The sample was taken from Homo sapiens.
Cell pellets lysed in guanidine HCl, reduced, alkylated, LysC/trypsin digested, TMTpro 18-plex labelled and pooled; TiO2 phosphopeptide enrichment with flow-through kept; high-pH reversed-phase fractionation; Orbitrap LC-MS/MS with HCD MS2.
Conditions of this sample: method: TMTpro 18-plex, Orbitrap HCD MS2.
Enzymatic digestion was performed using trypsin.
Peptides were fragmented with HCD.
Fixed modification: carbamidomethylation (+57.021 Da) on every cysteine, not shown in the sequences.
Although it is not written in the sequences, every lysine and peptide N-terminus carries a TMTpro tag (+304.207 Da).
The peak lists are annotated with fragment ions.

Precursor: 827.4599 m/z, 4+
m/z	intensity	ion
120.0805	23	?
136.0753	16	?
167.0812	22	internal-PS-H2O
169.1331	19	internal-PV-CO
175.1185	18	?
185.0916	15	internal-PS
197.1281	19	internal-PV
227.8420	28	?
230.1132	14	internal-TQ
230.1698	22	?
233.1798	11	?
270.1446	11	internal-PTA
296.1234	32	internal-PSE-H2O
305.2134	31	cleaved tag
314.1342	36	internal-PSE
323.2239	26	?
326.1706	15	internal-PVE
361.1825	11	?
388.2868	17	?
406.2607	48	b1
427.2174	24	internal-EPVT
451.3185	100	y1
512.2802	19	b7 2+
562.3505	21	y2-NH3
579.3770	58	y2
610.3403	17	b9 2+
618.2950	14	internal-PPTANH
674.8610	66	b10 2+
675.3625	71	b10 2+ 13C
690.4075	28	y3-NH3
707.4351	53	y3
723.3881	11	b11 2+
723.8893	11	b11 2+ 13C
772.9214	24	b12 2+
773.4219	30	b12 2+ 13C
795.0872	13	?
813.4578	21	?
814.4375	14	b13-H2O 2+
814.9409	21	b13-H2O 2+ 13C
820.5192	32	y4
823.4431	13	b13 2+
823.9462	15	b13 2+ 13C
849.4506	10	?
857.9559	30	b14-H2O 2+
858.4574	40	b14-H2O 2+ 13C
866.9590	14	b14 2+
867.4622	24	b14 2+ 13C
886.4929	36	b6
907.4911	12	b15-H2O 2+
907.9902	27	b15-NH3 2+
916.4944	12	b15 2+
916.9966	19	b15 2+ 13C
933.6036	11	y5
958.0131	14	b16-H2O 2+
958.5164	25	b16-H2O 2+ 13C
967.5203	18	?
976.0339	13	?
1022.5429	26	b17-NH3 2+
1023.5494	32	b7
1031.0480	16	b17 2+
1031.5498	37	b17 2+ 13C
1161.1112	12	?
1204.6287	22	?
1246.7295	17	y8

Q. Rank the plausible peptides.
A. TPPTANHPVEPVTSVTQPSELLQQK
Estimated probability: 99%
Close rivals: none in contention

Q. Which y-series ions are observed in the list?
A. y1, y2, y3, y4, y5 and y8.

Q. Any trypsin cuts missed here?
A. No site was missed.